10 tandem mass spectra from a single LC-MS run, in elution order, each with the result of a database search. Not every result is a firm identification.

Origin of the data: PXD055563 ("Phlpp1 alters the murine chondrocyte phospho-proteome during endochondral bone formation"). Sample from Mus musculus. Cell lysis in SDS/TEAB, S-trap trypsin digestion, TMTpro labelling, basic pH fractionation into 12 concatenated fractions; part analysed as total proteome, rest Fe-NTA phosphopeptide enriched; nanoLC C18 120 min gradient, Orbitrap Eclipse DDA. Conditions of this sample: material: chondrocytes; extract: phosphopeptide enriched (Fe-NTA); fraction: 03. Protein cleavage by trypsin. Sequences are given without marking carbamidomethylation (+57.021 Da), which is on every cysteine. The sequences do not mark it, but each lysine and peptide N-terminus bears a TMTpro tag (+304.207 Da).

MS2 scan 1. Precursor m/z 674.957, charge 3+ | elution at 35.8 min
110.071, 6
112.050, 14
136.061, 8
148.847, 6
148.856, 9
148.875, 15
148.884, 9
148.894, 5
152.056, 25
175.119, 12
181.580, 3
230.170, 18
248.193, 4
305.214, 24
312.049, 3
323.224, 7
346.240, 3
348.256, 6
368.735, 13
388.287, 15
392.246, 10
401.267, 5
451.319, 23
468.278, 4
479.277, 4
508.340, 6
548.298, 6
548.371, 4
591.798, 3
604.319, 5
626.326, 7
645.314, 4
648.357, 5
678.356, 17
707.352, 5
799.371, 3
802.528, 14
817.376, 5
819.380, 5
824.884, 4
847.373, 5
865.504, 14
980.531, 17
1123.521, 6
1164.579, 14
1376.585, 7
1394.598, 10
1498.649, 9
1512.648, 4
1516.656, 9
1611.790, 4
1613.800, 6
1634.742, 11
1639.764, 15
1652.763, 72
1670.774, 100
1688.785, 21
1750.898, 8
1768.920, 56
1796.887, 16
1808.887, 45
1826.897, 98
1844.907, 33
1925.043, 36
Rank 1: SSS[Phospho]DS[Phospho]DDEERK
Conf.: 85%
Other contenders: SS[Phospho]SDS[Phospho]DDEERK (confidence 5%)
Peak identities, taking the likeliest candidate:
451.319  y1
368.735  y3^2
865.504  y4
980.531  y5
392.246  b1
479.277  b2
1164.579  y7-H3PO4
548.298  b3-H3PO4
305.214  cleaved tag

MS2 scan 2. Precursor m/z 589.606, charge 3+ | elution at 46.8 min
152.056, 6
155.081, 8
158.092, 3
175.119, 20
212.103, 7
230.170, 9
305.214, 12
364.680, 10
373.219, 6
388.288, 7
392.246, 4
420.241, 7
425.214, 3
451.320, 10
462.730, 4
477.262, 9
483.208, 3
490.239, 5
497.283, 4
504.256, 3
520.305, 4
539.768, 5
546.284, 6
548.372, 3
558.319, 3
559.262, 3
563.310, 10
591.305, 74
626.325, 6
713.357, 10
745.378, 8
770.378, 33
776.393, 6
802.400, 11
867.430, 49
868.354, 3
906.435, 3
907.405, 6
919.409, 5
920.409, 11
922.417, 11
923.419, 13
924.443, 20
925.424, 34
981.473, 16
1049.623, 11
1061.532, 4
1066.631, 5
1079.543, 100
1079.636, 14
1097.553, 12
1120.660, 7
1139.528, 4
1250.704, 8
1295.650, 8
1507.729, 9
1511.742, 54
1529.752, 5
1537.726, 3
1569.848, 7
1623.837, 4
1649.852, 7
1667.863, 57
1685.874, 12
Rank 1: DGNPGGPGSERGPS[Phospho]V
Conf.: 95%
Peak identities:
868.354  y8
483.208  y9^2
420.241  b1
477.262  b2
591.305  b3
745.378  b5
802.400  b6
497.283  y5-H3PO4
626.325  y6-H3PO4
713.357  y7-H3PO4
770.378  y8-H3PO4
867.430  y9-H3PO4
462.730  y10-H3PO4^2
981.473  y11-H3PO4
539.768  y12-H3PO4^2
392.246  a1
563.310  a3
212.103  int PGG
305.214  cleaved tag

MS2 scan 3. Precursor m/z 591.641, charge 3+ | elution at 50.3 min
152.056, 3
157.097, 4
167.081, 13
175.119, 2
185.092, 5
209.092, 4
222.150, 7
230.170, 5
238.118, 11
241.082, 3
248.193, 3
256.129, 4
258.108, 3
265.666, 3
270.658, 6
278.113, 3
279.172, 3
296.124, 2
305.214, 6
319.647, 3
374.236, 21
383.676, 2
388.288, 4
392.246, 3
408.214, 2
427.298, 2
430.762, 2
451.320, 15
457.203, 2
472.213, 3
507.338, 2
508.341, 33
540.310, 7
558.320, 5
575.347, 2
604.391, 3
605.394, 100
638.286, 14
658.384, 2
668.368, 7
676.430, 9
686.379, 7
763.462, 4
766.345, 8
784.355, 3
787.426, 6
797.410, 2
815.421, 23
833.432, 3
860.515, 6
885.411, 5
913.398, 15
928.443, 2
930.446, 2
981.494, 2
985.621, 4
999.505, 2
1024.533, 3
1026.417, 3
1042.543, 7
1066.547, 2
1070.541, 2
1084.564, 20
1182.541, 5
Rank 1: S[Phospho]PSQEPSAPGK
Conf.: 98%
Peak identities:
451.320  y1
508.341  y2
605.394  y3
676.430  y4
763.462  y5
860.515  y6
430.762  y6^2
472.213  b1
784.355  b4
913.398  b5
558.320  b3-H3PO4
638.286  b3-H2O
686.379  b4-H3PO4
766.345  b4-H2O
815.421  b5-H3PO4
999.505  b7-H3PO4
1070.541  b8-H3PO4
157.097  int PS-CO
167.081  int PS-H2O
185.092  int PS
238.118  int PSA-H2O
256.129  int PSA
258.108  int QE
305.214  cleaved tag

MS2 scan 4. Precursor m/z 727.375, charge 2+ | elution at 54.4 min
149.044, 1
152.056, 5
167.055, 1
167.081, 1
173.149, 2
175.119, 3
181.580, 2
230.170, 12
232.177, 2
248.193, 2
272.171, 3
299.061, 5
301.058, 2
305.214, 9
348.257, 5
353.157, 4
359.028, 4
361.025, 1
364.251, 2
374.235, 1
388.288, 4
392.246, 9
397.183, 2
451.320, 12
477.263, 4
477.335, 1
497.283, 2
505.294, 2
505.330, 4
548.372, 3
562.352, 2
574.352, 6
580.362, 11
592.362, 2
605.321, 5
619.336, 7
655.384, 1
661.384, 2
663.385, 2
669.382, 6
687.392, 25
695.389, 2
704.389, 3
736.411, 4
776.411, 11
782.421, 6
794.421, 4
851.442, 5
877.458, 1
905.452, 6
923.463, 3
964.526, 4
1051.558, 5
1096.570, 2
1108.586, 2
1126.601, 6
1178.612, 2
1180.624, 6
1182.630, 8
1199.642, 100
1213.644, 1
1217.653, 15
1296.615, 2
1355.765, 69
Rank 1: SLS[Phospho]SDEK
Conf.: 80%
Other contenders: SLSS[Phospho]DEK (confidence 20%)
Peak identities, taking the likeliest candidate:
451.320  y1
580.362  y2
695.389  y3
782.421  y4
392.246  b1
505.330  b2
562.352  y2-H2O
851.442  y5-H3PO4
964.526  y6-H3PO4
574.352  b3-H3PO4
661.384  b4-H3PO4
776.411  b5-H3PO4
905.452  b6-H3PO4
364.251  a1
477.335  a2
305.214  cleaved tag

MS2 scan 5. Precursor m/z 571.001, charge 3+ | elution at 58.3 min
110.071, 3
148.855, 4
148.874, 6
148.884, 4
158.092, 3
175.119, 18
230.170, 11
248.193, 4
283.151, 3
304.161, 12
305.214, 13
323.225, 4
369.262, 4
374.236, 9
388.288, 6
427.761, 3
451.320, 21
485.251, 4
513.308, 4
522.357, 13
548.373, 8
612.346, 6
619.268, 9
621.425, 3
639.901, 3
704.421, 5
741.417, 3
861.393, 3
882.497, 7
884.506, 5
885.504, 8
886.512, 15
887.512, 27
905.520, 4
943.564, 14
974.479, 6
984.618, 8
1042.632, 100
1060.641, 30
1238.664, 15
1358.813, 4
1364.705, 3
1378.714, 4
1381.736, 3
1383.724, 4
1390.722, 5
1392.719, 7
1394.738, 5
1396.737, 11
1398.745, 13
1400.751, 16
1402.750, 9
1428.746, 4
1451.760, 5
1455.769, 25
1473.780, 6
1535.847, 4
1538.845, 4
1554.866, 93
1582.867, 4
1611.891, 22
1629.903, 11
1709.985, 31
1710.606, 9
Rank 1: KLLEGEEER
Conf.: 90%
Peak identities:
175.119  y1
304.161  y2
619.268  y5
861.393  y7
974.479  y8
369.262  b1^2
639.901  b6^2
704.421  b7^2
158.092  y1-NH3
305.214  cleaved tag

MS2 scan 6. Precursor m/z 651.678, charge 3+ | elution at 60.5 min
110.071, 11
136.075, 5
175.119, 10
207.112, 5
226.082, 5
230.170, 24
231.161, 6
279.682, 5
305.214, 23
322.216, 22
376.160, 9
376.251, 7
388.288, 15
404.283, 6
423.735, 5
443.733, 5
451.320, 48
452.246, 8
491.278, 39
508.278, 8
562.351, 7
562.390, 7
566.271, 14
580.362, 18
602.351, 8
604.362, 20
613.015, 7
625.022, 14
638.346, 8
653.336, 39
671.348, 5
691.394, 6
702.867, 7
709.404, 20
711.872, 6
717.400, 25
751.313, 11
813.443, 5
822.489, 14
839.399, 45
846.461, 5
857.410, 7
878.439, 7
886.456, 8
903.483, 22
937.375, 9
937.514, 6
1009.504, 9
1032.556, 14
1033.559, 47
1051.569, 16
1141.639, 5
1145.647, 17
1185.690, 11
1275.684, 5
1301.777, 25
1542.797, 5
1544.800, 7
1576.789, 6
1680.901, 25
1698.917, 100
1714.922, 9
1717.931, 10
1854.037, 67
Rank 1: RLS[Phospho]STSDIEEK
Conf.: 85%
Other contenders: RLSS[Phospho]TSDIEEK (confidence 5%)
Peak identities, taking the likeliest candidate:
451.320  y1
580.362  y2
709.404  y3
822.489  y4
937.514  y5
231.161  b1^2
566.271  b7^2
562.351  y2-H2O
691.394  y3-H2O
322.216  b3-H3PO4^2
1033.559  b7-H3PO4
1275.684  b9-H3PO4
638.346  b9-H3PO4^2
702.867  b10-H3PO4^2
305.214  cleaved tag

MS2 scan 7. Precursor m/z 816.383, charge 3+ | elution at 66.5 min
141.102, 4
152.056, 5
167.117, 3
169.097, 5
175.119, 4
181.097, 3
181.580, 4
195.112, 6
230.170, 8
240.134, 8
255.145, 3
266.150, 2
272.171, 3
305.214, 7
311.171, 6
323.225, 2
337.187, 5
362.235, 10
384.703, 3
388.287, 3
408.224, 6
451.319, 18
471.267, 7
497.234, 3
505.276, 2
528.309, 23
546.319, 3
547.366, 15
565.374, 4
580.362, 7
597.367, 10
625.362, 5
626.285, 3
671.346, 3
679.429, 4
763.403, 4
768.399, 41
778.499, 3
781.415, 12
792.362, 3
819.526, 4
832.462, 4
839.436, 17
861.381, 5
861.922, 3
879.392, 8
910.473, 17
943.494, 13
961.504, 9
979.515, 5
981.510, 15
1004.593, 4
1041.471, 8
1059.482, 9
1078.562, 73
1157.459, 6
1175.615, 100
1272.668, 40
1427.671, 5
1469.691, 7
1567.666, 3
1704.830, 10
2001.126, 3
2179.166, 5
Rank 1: GPS[Phospho]PSS[Phospho]PTPPPAAAPAEQAPR
Conf.: 65%
Other contenders: GPS[Phospho]PS[Phospho]SPTPPPAAAPAEQAPR (confidence 30%)
Peak identities, taking the likeliest candidate:
175.119  y1
272.171  y2
471.267  y4
671.346  y6
768.399  y7
384.703  y7^2
839.436  y8
910.473  y9
981.510  y10
1078.562  y11
1175.615  y12
1272.668  y13
362.235  b1
626.285  b3
255.145  y2-NH3
528.309  b3-H3PO4
625.362  b4-H3PO4
792.362  b5-H2O
879.392  b6-H3PO4
1157.459  b8-H2O
141.102  int PA-CO
167.117  int PP-CO
169.097  int PA
195.112  int PP
240.134  int PAA
266.150  int PPA
311.171  int PAAA
337.187  int PPAA
408.224  int PPAAA
497.234  int PAEQA
505.276  int PPPAAA
305.214  cleaved tag

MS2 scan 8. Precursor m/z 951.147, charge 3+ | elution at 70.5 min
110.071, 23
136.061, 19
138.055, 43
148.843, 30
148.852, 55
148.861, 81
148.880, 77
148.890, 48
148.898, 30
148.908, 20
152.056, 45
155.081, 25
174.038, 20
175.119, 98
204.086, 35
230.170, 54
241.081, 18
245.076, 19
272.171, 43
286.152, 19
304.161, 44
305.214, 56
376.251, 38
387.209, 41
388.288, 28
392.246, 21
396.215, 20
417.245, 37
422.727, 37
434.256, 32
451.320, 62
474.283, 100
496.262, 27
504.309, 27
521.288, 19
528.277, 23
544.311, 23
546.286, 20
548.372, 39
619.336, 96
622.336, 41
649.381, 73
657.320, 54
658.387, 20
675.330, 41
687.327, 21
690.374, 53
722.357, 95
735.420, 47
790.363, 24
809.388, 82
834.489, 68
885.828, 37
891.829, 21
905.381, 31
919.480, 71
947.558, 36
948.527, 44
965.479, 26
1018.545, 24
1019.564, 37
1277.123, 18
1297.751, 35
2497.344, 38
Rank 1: SETLVNAQQT[Phospho]PLGT[Phospho]PKENR
Conf.: 99%
Peak identities:
175.119  y1
947.558  y5
474.283  y5^2
392.246  b1
521.288  b2
622.336  b3
735.420  b4
834.489  b5
948.527  b6
1019.564  b7
417.245  y4-NH3^2
544.311  y7-H3PO4^2
1297.751  y9-H3PO4
649.381  y9-H3PO4^2
305.214  cleaved tag

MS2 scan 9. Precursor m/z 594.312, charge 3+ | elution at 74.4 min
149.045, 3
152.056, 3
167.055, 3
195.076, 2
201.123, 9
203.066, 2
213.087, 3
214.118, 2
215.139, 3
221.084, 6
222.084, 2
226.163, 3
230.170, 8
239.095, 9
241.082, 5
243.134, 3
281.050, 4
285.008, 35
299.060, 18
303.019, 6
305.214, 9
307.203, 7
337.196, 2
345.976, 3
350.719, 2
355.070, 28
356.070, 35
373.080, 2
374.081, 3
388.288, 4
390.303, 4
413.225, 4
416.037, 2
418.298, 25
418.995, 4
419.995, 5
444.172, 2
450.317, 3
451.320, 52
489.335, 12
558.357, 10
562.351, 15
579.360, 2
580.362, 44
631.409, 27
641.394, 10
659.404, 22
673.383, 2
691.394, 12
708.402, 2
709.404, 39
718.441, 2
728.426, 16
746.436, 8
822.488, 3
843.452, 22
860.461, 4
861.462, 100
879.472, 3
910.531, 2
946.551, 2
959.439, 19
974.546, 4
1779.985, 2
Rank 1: LAS[Phospho]TSDIEEK
Conf.: 80%
Other contenders: LASTS[Phospho]DIEEK (confidence 10%); LAST[Phospho]SDIEEK (confidence 10%)
Peak identities, taking the likeliest candidate:
451.320  y1
226.163  y1^2
580.362  y2
709.404  y3
822.488  y4
418.298  b1
489.335  b2
959.439  b6
562.351  y2-H2O
691.394  y3-H2O
558.357  b3-H3PO4
659.404  b4-H3PO4
746.436  b5-H3PO4
861.462  b6-H3PO4
974.546  b7-H3PO4
390.303  a1
203.066  int SD
215.139  int IE-CO
243.134  int IE
305.214  cleaved tag

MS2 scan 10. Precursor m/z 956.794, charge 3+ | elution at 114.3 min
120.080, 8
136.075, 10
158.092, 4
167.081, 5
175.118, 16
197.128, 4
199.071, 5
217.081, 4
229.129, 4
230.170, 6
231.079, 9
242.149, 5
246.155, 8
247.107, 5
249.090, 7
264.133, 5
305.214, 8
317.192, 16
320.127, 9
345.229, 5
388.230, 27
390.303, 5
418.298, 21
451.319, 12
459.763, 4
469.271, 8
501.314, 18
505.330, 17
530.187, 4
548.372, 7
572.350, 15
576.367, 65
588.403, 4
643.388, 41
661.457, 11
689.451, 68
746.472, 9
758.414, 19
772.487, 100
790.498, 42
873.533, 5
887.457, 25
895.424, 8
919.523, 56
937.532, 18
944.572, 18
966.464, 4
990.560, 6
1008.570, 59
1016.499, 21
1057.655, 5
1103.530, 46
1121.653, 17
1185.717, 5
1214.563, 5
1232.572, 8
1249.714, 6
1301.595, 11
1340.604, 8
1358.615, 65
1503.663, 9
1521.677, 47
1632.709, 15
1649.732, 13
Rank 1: LSAITM[Oxidation]ALQYGS[Phospho]ESEEDAALAAAR
Conf.: 99%
Peak identities:
175.118  y1
246.155  y2
317.192  y3
388.230  y4
501.314  y5
572.350  y6
643.388  y7
758.414  y8
887.457  y9
1016.499  y10
1103.530  y11
1232.572  y12
418.298  b1
505.330  b2
576.367  b3
689.451  b4
790.498  b5
937.532  b6
1008.570  b7
1121.653  b8
1249.714  b9
158.092  y1-NH3
229.129  y2-NH3
1214.563  y12-H2O
1301.595  y13-H3PO4
1358.615  y14-H3PO4
1521.677  y15-H3PO4
1649.732  y16-H3PO4
772.487  b5-H2O
873.533  b6-CH4SO
919.523  b6-H2O
944.572  b7-CH4SO
990.560  b7-H2O
1057.655  b8-CH4SO
1185.717  b9-CH4SO
390.303  a1
548.372  a3
661.457  a4
199.071  int ES-H2O
217.081  int ES
231.079  int TM[Oxidation]-H2O
242.149  int LQ
249.090  int TM[Oxidation]
320.127  int TM[Oxidation]A
136.075  imm(Y)
305.214  cleaved tag